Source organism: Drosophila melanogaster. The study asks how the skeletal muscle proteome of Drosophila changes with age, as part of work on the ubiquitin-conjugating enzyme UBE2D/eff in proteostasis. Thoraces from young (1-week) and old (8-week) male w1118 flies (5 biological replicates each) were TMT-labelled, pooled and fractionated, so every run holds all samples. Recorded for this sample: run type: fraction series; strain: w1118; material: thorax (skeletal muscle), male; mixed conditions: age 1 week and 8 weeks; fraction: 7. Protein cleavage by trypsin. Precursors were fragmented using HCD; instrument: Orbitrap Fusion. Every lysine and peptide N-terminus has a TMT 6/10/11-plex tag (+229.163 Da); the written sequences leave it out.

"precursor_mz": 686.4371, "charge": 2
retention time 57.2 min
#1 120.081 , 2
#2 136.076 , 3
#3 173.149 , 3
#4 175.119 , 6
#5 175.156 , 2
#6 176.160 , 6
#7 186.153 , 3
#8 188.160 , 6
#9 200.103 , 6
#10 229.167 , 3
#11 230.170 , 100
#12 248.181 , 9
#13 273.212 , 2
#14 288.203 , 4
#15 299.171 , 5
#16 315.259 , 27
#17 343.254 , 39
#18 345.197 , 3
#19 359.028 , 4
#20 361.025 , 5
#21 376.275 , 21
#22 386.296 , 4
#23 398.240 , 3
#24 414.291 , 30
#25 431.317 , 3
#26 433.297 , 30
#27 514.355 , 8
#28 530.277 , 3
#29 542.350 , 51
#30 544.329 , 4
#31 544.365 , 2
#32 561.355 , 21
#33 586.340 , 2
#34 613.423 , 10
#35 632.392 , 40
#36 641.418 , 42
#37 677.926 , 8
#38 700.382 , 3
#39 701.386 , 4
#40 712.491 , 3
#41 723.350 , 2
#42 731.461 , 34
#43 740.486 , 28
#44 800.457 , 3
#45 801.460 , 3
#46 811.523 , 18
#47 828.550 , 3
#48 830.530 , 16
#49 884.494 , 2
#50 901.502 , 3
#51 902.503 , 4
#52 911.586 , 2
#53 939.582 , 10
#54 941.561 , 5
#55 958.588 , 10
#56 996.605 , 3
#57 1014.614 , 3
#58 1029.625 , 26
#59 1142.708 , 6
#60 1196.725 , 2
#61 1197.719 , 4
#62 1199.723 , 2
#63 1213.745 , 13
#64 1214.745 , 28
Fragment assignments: {"376.28": "y1", "433.30": "y2", "561.36": "y3", "632.39": "y4", "731.46": "y5", "830.53": "y6", "958.59": "y7", "1029.63": "y8", "343.25": "b1", "414.29": "b2", "542.35": "b3", "641.42": "b4", "740.49": "b5", "811.52": "b6", "939.58": "b7", "996.61": "b8", "544.33": "y3-NH3", "941.56": "y7-NH3", "315.26": "a1", "386.30": "a2", "514.36": "a3", "613.42": "a4", "712.49": "a5", "911.59": "a7", "677.93": "precursor-NH3++", "200.10": "internal AQ", "299.17": "internal AQV", "398.24": "internal AQVV", "230.17": "cleaved tag"}
ID: IAQVVAQGK (prob. 0.99)
Calculated mass: 1370.8651 Da; Precursor error: -4.0 ppm; Matched intensity: 79%; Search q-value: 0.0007; Residues whose order the peaks leave open: none